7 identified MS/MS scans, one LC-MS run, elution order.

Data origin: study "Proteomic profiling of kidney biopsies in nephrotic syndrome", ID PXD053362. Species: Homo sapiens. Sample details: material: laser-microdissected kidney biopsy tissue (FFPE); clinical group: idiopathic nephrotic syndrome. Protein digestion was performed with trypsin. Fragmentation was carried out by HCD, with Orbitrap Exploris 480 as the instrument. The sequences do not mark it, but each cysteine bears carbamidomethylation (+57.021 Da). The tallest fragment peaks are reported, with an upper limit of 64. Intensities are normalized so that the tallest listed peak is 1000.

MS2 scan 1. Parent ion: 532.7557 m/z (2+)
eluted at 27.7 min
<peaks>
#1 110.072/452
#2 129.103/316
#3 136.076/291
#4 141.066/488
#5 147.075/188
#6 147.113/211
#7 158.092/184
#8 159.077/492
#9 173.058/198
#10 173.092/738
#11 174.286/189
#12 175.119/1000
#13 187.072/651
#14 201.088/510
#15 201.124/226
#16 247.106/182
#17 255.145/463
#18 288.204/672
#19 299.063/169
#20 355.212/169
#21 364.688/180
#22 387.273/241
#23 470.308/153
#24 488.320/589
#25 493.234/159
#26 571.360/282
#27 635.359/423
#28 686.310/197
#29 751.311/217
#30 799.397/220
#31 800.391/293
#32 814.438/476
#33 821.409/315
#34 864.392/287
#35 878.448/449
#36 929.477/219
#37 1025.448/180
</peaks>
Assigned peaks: y1-NH3 = 158.092 | a2 = 159.077 | internal DG = 173.058 | y1 = 175.119 | b2 = 187.072 | internal TV = 201.124 | y2 = 288.204 | y3 = 387.273 | y4-H2O = 470.308 | y4 = 488.320 | y5-CH4SO = 571.360 | y5 = 635.359 | y8 = 878.448 | y9-CH4SO = 929.477
Candidate sequences: {"ADGGEM[Oxidation]TVIR": "99%"}
Elemental formula: C42H73N13O17S
Theoretical neutral mass: 1063.4968 Da
Precursor error: +0.0 ppm
Intensity explained: 46%
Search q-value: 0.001
Taxon: Homo sapiens
Residues whose order the peaks leave open: A1-D2, G3-E5

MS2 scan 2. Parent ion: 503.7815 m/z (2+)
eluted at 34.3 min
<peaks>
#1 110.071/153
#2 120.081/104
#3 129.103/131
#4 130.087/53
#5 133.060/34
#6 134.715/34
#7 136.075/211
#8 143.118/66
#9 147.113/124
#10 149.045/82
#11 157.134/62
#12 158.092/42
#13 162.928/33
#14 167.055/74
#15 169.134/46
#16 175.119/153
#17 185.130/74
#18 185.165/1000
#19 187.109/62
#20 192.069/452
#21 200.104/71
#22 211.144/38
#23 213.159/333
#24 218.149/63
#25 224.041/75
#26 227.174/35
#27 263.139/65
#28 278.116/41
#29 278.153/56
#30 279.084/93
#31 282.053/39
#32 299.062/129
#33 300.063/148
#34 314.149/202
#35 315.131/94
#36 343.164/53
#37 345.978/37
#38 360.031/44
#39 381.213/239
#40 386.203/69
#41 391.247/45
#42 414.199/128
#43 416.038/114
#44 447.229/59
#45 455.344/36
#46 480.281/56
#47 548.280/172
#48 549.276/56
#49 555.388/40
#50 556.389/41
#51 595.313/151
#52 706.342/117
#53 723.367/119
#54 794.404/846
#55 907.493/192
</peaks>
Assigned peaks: y1-H2O = 129.103 | y1-NH3 = 130.087 | imm. Y = 136.075 | y1 = 147.113 | internal LA-CO = 157.134 | internal LA = 185.130 | a2 = 185.165 | internal AQ = 200.104 | b2 = 213.159 | y2 = 218.149 | internal VY = 263.139 | internal AQD = 315.131 | internal QDV = 343.164 | y3 = 381.213 | internal AQDV = 414.199 | y4 = 480.281 | y5 = 595.313 | y6-NH3 = 706.342 | y6 = 723.367 | y7 = 794.404 | y8 = 907.493
Candidate sequences: {"VLAQDVYAK": "99%"}
Elemental formula: C46H75N11O14
Theoretical neutral mass: 1005.5495 Da
Precursor error: -1.0 ppm
Intensity explained: 59%
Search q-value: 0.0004
Taxon: Homo sapiens
Residues whose order the peaks leave open: none

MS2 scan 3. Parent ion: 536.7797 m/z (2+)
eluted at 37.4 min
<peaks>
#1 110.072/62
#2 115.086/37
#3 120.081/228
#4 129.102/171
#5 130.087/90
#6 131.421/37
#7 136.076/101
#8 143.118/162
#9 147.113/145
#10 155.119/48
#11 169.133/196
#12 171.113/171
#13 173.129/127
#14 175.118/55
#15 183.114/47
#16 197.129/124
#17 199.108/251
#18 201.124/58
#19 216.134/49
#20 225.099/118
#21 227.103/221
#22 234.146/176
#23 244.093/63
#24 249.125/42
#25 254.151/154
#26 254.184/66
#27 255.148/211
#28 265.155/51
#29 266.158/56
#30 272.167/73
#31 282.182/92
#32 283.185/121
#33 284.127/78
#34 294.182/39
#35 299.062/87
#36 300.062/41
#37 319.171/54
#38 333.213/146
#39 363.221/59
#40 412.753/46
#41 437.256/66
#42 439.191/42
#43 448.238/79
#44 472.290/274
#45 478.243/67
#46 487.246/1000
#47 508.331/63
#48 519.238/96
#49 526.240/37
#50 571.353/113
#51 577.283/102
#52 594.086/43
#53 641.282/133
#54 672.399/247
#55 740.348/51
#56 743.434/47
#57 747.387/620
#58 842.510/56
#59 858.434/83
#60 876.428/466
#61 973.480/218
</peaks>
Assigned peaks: y1-H2O = 129.102 | y1-NH3 = 130.087 | internal GL-CO = 143.118 | y1 = 147.113 | a2 = 169.133 | internal GL = 171.113 | b2 = 197.129 | internal PE-CO = 199.108 | y2-H2O = 216.134 | internal PE = 227.103 | y2 = 234.146 | internal PEG = 284.127 | y3 = 333.213 | y4 = 448.238 | y9-H2O++ = 478.243 | y9++ = 487.246 | y5 = 577.283 | internal PEGLED = 641.282 | b7 = 740.348 | y7 = 747.387 | y8-H2O = 858.434 | y8 = 876.428 | y9 = 973.480
Candidate sequences: {"VPEGLEDVSK": "99%"}
Elemental formula: C46H77N11O18
Theoretical neutral mass: 1071.5448 Da
Precursor error: +0.0 ppm
Intensity explained: 60%
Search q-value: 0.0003
Taxon: Homo sapiens
Residues whose order the peaks leave open: G4-L5

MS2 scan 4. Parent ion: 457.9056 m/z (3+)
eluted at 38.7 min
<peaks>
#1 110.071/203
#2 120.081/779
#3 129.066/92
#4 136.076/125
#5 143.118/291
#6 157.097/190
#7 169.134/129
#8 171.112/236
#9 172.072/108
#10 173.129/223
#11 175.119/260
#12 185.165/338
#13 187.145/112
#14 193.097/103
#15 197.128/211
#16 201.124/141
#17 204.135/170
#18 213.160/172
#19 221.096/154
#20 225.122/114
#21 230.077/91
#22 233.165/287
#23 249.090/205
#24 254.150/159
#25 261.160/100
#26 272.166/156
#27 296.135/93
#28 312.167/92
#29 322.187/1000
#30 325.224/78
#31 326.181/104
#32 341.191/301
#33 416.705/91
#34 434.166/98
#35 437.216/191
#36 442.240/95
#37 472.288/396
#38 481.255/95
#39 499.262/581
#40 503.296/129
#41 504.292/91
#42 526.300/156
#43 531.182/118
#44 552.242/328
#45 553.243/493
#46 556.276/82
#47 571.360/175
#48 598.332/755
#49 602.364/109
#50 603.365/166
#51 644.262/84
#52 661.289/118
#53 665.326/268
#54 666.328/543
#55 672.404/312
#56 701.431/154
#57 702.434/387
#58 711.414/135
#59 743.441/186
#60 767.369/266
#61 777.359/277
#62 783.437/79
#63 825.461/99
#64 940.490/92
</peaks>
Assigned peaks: imm. H = 110.071 | imm. F = 120.081 | y2 = 204.135 | a2 = 233.165 | b2 = 261.160 | internal GTH = 296.135 | y3 = 341.191 | internal FGND = 434.166 | y4 = 442.240 | y5-H2O = 481.255 | y5 = 499.262 | y11++ = 556.276 | y6 = 598.332 | b6-NH3 = 644.262 | b6 = 661.289 | y7 = 711.414 | y8 = 825.461 | y9 = 940.490
Candidate sequences: {"IFGNDNIVGTHGK": "99%"}
Elemental formula: C60H94N18O19
Theoretical neutral mass: 1370.6943 Da
Precursor error: +0.5 ppm
Intensity explained: 30%
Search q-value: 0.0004
Taxon: Homo sapiens
Residues whose order the peaks leave open: I1-F2, G3-N4, G12-K13

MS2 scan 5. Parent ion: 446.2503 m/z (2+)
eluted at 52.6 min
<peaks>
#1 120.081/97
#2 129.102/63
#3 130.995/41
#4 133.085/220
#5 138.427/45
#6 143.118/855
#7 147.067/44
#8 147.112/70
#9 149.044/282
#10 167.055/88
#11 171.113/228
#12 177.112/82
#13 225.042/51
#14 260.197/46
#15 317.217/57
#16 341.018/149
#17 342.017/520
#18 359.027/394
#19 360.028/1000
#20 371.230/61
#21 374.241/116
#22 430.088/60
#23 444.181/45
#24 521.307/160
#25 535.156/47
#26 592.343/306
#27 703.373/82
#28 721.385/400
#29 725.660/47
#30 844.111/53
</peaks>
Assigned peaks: imm. F = 120.081 | y1-H2O = 129.102 | a2 = 143.118 | y1 = 147.112 | b2 = 171.113 | y2 = 260.197 | y3 = 317.217 | y4 = 374.241 | y5 = 521.307 | y6 = 592.343 | y7-H2O = 703.373 | y7 = 721.385
Candidate sequences: {"GLEAFGGLK": "99%"}
Elemental formula: C41H66N10O12
Theoretical neutral mass: 890.4862 Da
Precursor error: -0.1 ppm
Intensity explained: 43%
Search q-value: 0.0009
Taxon: Homo sapiens
Residues whose order the peaks leave open: G1-L2

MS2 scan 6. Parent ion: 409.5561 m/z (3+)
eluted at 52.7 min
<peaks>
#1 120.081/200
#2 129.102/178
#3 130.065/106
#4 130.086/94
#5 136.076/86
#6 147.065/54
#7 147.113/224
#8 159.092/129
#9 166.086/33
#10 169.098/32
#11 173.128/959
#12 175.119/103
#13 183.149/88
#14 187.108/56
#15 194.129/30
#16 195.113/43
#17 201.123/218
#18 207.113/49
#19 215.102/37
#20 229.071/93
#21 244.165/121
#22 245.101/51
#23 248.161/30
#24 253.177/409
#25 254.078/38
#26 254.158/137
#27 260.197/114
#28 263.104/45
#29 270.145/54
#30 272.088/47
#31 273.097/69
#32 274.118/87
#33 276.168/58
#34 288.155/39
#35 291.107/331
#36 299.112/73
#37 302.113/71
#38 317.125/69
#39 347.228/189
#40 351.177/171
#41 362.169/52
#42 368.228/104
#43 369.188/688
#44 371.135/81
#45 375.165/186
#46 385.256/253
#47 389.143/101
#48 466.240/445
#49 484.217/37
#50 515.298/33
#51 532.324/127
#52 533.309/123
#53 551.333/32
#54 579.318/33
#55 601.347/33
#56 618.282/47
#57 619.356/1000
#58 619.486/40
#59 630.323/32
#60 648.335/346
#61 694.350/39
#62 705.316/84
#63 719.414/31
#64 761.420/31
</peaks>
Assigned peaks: y1-H2O = 129.102 | y1-NH3 = 130.086 | y1 = 147.113 | imm. W = 159.092 | b2 = 254.158 | y2 = 260.197 | y3 = 347.228 | b3-H2O = 351.177 | b3 = 369.188 | internal DWS-H2O = 371.135 | internal DWS = 389.143 | b4 = 466.240 | y4-H2O = 515.298 | y4 = 533.309 | y5-H2O = 630.323 | y5 = 648.335 | b6 = 694.350 | y6 = 761.420
Candidate sequences: {"RPDPIDWSLK": "99%"}
Elemental formula: C56H87N15O16
Theoretical neutral mass: 1225.6455 Da
Precursor error: +0.8 ppm
Intensity explained: 35%
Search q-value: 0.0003
Taxon: Homo sapiens
Residues whose order the peaks leave open: R1-P2

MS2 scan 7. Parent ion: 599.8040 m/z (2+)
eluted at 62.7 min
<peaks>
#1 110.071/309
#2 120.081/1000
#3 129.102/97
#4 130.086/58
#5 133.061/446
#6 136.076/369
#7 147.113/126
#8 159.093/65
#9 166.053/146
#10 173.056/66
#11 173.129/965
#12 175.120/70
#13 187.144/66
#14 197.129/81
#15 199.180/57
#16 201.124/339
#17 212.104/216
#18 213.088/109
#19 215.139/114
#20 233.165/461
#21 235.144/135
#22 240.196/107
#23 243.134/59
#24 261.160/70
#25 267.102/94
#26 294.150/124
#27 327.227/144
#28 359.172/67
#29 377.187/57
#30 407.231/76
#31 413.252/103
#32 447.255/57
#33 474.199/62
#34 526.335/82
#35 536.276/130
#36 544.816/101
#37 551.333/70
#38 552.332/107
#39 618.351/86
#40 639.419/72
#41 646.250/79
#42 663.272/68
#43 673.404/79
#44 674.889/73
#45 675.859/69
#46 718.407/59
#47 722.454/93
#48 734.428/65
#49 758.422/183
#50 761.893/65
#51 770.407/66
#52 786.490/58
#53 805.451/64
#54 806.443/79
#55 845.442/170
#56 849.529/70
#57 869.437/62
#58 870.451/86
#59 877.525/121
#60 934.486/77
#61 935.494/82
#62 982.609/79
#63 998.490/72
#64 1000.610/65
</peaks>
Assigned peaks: imm. F = 120.081 | y1-H2O = 129.102 | y1-NH3 = 130.086 | y1 = 147.113 | a2 = 173.129 | b2 = 201.124 | y2 = 294.150 | y3 = 407.231 | y4 = 536.276 | y7-CH4SO = 805.451 | y7 = 869.437 | y8-CH4SO = 934.486 | y8-CH4SO 13C = 935.494 | y8 = 998.490
Candidate sequences: {"SLESFVELM[Oxidation]K": "99%"}
Elemental formula: C53H87N11O18S
Theoretical neutral mass: 1197.5951 Da
Precursor error: -1.4 ppm
Intensity explained: 37%
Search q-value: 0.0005
Taxon: Homo sapiens
Residues whose order the peaks leave open: S1-L2, S4-V6